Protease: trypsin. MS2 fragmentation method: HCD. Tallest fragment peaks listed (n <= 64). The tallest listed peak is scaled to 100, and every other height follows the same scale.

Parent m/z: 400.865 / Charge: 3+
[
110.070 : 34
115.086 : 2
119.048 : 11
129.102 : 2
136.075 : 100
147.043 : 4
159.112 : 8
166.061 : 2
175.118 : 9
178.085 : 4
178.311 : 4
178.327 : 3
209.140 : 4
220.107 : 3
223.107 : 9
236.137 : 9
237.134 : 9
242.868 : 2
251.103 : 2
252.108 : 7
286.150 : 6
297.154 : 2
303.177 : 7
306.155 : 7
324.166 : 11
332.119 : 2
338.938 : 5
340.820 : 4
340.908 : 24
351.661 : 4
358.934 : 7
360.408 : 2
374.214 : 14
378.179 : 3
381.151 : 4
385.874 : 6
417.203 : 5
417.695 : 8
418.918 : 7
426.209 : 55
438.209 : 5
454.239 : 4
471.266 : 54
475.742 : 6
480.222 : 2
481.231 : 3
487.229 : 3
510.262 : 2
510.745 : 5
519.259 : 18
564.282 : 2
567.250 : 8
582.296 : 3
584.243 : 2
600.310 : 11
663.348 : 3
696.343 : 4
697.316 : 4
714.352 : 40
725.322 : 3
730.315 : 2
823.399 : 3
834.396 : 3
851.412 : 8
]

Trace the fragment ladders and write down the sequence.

A neutral mass of 1199.573 Da follows from the precursor at m/z 400.865 with charge 3+.

Take water plus a proton (19.018) as the start and read the y series from the C-terminus:
y1 175.118: +156.100 = R
y2 303.177: +128.059 = Q
y3 374.214: +71.037 = A
y4 471.266: +97.052 = P
y5 600.310: +129.044 = E
y6 714.352: +114.042 = N
y7 851.412: +137.060 = H
MH+ exceeds the last y ion by 349.17, corresponding to a gap that this step does not resolve

b series, reading in from the N-terminus, initial value a proton (1.007):
b2 251.103: +250.096 = a gap, perhaps S + Y
b4 487.229: +236.126 = a gap, perhaps H + V
b6 730.315: +243.086 = a gap, perhaps D + Q, or E + N, or G + W

Given the precursor mass, the b ion at 251.103 and the y ion at 851.412 break bonds that are 99.07 apart: V

Sequence with mass gaps: (250.096 Da)VHNEPAQR.

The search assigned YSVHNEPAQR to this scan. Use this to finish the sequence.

250.096 = YS (calculated 250.095)
Peptide mass: 1199.568 Da (calculated).

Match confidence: almost certain
Ion assignments: 136.075: imm. Y, 426.209: y7++, 471.266: y4, 714.352: y6, 110.070: imm. H, 519.259: y9++, 374.214: y3, 600.310: y5, 324.166: internal-SVH, 236.137: y4++, 175.118: y1, 223.107: a2, 237.134: internal-VH, 851.412: y7, 417.695: y7-NH3++, 306.155: internal-SVH-H2O, 252.108: internal-HN, 303.177: y2, 475.742: y8++, 286.150: y2-NH3, 510.745: y9-NH3++, 438.209: internal-SVHN, 417.203: y7-H2O++, 381.151: internal-HNE, 209.140: internal-VH-CO, 696.343: y6-H2O, 454.239: y4-NH3, 582.296: y5-H2O, 487.229: b4, 480.222: internal-VHNE, 584.243: b5-NH3, 730.315: b6, 297.154: internal-PAQ, 251.103: b2